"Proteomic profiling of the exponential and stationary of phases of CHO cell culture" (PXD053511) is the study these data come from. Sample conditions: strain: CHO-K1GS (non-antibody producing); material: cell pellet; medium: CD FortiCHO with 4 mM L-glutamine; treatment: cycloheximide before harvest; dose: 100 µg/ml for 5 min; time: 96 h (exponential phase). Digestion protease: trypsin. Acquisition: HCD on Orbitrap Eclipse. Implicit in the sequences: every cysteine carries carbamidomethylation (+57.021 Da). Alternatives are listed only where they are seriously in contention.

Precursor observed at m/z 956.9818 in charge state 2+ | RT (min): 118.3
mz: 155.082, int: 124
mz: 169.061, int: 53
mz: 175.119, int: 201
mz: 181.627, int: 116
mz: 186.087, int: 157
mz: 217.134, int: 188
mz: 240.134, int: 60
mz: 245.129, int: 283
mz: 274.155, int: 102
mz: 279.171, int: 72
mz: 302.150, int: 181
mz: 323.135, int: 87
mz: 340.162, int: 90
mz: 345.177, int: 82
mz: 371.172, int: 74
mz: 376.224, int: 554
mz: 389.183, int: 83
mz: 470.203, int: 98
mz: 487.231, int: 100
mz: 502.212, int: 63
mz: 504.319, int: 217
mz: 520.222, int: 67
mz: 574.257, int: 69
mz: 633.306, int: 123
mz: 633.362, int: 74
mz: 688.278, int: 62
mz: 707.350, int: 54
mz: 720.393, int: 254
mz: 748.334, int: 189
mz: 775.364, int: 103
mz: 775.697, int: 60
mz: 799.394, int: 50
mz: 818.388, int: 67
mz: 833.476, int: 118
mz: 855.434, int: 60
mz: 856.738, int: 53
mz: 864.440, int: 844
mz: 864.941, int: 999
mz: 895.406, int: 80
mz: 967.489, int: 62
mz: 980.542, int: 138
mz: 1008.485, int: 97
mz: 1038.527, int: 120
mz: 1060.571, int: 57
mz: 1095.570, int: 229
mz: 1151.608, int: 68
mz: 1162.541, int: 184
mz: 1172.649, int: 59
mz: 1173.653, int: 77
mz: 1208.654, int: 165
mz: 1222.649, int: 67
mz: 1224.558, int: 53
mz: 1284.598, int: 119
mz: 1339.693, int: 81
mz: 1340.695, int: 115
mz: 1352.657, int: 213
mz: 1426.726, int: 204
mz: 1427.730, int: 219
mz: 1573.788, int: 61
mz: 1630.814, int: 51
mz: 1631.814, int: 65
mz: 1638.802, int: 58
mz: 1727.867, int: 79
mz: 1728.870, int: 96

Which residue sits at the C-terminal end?
The residue is leucine or isoleucine (L/I).

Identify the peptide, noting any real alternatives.
ANPGFSMLDFLSEKPFI
Confidence: 99%

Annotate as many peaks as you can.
[(155.082, "int(PG)"), (169.061, "b2-NH3"), (186.087, "b2"), (217.134, "int(PF-CO)"), (245.129, "int(PF)"), (279.171, "y2"), (302.150, "int(PGF)"), (323.135, "b4-NH3"), (340.162, "b4"), (345.177, "int(SEK)"), (376.224, "y3"), (389.183, "int(PGFS)"), (470.203, "b5-NH3"), (487.231, "b5"), (504.319, "y4"), (520.222, "int(PGFSM)"), (574.257, "b6"), (633.306, "int(PGFSML)"), (633.362, "y5"), (688.278, "b7-NH3"), (720.393, "y6"), (818.388, "b8"), (833.476, "y7"), (855.434, "y15-H2O++"), (864.440, "y15++"), (864.941, "y15++ isotope"), (980.542, "y8"), (1095.570, "y9"), (1208.654, "y10"), (1339.693, "y11"), (1340.695, "y11 isotope"), (1426.726, "y12"), (1427.730, "y12 isotope"), (1573.788, "y13"), (1630.814, "y14"), (1631.814, "y14 isotope"), (1727.867, "y15"), (1728.870, "y15 isotope")]